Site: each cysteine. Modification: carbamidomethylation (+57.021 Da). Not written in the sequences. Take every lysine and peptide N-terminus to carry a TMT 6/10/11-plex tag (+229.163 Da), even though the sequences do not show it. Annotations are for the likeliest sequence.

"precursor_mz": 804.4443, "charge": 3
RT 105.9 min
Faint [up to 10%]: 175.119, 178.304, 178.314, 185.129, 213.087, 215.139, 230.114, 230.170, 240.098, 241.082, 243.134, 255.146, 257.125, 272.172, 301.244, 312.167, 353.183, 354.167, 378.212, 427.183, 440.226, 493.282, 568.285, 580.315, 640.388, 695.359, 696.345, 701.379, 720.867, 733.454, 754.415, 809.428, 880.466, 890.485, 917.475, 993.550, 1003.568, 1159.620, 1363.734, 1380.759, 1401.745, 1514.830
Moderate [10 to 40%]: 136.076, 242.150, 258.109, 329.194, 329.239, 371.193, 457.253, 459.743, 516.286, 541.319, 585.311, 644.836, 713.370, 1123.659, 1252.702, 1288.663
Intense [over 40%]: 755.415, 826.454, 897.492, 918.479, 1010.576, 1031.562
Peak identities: {"918.479": "b6", "755.415": "b5", "897.492": "y8", "1031.562": "b7", "826.454": "y7", "1010.576": "y9", "713.370": "y6", "136.076": "imm. Y", "258.109": "int(QE)", "585.311": "y5", "329.239": "b1", "1288.663": "b9", "1123.659": "y10", "329.194": "y3", "1252.702": "y11", "541.319": "b3", "242.150": "int(IQ)", "371.193": "int(IQE)", "457.253": "y4", "1159.620": "b8", "1380.759": "y12", "640.388": "b4", "272.172": "y2", "240.098": "int(QE-H2O)", "696.345": "y6-NH3", "1003.568": "a7", "890.485": "a6", "880.466": "y8-NH3", "1401.745": "b10", "230.170": "intact tag", "230.114": "int(QE-CO)", "568.285": "y5-NH3", "440.226": "y4-NH3", "257.125": "int(QQ)", "301.244": "a1", "175.119": "y1", "427.183": "int(PDVD)", "1363.734": "y12-NH3", "809.428": "y7-NH3", "993.550": "y9-NH3", "312.167": "y3-NH3", "255.146": "y2-NH3", "1514.830": "b11", "243.134": "int(EL)", "215.139": "int(EL-CO)", "185.129": "int(LA)", "213.087": "int(PD)", "353.183": "int(IQE-H2O)"}
Top hit: VPDVDYIQELLAIQQQGPR
Conf.: secure, 99%
Theoretical neutral mass: 2410.3059 Da; Cleavages seen: 17 of 18; Observed mass: 2410.311 Da

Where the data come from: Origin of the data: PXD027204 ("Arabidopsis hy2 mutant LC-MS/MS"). The biological source of the sample is Arabidopsis thaliana. Conditions of this sample: strain: Col-4; material: seedlings; genotype: wild type; medium: half-strength Murashige and Skoog, 1% sucrose, agar; fraction: 5. The peptides come from proteins digested with trypsin. Instrument: Orbitrap Fusion Lumos; fragmentation: HCD.